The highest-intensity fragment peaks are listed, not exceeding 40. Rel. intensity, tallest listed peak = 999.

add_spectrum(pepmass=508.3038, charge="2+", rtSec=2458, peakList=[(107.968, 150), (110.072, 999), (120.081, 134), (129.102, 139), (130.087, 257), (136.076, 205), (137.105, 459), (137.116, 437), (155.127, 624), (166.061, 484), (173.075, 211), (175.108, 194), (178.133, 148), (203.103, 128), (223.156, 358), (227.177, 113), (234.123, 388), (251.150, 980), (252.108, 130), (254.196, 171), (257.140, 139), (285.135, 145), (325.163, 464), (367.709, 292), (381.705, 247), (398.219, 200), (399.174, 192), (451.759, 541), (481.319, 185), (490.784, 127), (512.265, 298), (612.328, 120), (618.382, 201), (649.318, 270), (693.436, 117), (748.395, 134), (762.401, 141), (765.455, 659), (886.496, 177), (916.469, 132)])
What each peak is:
mz,ion
155.13,y1
254.20,y2
481.32,y4
618.38,y5
765.46,y6
451.76,y7^2
251.15,b2
398.22,b3
649.32,b5
325.16,b5^2
762.40,b6
381.71,b6^2
137.12,y1-18
223.16,a2
252.11,internal-HN
257.14,internal-HF-28
285.14,internal-HF
512.27,internal-FHNL
110.07,immonium H
120.08,immonium F
Rank 1: LHFHNLVK[+8.0142]
Estimated confidence: 90%
Mods: a heavy SILAC label on K8; Chemical formula: C42[13C]6H74N12[15N]2O10; Species: Homo sapiens; Observed mass: 1014.593 Da; Order taken from the database: none

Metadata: Sampled organism(s): Homo sapiens. Quantitative proteomic characterization of stomach (gastric) cancer cell lines using a SILAC-labelled reference proteome as an internal standard. Several gastric cancer cell lines (SNU-1, SNU-5, SNU-16, MKN-45, MKN-74) were analysed with replicates and peptide fractionation. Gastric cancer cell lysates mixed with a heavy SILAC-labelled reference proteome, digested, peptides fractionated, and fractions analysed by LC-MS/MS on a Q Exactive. Sample conditions: strain: SNU-1; material: cells; health: stomach cancer; fraction: fraction 7. Proteins were proteolysed with trypsin. The peptide ions were fragmented by HCD; the mass spectrometer was Q Exactive.